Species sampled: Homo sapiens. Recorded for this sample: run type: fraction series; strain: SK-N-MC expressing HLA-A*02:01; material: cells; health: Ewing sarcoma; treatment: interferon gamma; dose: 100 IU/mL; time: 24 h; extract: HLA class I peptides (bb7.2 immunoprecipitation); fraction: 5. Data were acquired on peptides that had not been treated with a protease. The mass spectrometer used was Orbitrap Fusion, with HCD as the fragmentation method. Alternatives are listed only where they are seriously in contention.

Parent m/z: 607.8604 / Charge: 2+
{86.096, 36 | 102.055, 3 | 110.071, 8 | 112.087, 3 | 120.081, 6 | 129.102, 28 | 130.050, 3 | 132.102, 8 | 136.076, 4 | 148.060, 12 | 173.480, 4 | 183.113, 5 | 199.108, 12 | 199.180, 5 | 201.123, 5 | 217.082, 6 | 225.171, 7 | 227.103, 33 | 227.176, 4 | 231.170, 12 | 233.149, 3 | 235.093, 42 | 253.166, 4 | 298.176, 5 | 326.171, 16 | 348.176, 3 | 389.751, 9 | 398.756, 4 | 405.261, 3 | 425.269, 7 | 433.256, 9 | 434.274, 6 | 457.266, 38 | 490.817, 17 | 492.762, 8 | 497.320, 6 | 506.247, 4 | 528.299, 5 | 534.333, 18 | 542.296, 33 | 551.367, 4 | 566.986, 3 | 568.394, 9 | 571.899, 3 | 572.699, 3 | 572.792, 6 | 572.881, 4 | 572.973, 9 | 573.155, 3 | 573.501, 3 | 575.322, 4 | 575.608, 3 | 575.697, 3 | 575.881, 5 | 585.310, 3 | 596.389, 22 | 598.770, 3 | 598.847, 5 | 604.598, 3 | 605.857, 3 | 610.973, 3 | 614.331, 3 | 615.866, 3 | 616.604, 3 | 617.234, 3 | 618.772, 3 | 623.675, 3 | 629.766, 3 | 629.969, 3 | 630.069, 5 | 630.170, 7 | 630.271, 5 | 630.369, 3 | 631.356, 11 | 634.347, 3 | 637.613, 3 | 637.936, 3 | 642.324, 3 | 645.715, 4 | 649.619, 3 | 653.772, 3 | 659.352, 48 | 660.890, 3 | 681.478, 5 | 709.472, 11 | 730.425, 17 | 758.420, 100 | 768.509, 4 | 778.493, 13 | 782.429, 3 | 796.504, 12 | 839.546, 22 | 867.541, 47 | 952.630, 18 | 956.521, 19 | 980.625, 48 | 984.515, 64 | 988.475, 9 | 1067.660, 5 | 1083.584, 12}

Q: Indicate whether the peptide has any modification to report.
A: No, there is none to report.

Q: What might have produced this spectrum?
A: RILGGVISAISE
Certainty: confident, 99%

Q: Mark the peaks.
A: {"y1": 148.060, "y2": 235.093, "y3": 348.176, "y5": 506.247, "b5": 497.320, "b6": 596.389, "b7": 709.472, "b8": 796.504, "b8++": 398.756, "b9": 867.541, "b9++": 434.274, "b10": 980.625, "b10++": 490.817, "b11": 1067.660, "b11++": 534.333, "y1-H2O": 130.050, "y2-H2O": 217.082, "b2-NH3": 253.166, "b8-H2O": 778.493, "b8-H2O++": 389.751, "b9-H2O++": 425.269, "a6": 568.394, "a7": 681.478, "a8": 768.509, "a9": 839.546, "a10": 952.630, "imm(L/I)": 86.096, "imm(E)": 102.055, "imm(R-NH3)": 112.087}
Probably mixed in: RLYPEVPEVL [z=2] - y1 132.102, y2 231.170, b3 433.256, y4 457.266, b5 659.352, b6 758.420, y7 782.429, b8 984.515, b9 1083.584